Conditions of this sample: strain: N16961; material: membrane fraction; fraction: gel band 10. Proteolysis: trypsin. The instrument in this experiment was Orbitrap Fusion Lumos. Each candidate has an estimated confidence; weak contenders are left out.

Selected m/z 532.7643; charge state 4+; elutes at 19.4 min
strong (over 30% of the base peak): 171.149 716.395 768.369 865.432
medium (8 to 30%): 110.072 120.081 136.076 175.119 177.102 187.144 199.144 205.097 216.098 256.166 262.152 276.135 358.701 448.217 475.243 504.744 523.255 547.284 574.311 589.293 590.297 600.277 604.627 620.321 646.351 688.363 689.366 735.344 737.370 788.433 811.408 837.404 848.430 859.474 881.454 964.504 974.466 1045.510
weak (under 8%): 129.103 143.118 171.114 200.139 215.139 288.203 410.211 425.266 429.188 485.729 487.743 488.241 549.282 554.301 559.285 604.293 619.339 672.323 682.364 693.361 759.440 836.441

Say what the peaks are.
175.119 y(1) +R, 288.203 y(2) +L, 425.266 y(3) +H, 554.301 y(4) +E, 682.364 y(5) +Q, 811.408 y(6) +E, 974.466 y(7) +Y, 487.743 y(7)++, 1045.510 y(8) +A, 523.255 y(8)++, 837.404 y(13)++, 604.293 y(14)+++ +H, 672.323 y(16)+++ +GF, 171.114 b(2) +IG, 485.729 b(8)++, 276.135 b(5)-H2O++, 143.118 a(2), 110.072 H immonium, 120.081 F immonium, 136.076 Y immonium, 488.241 y(7)++ 13C, 604.627 y(14)+++ 13C

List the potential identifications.
IGFHNTYHLAYEQEHLR
Reliability: confident, 99%
Probable co-eluting peptide: EHLGYPALPNAISSK (3+), giving 600.277 b(5), 619.339 y(6), 716.395 y(7), 768.369 b(7), 881.454 b(8)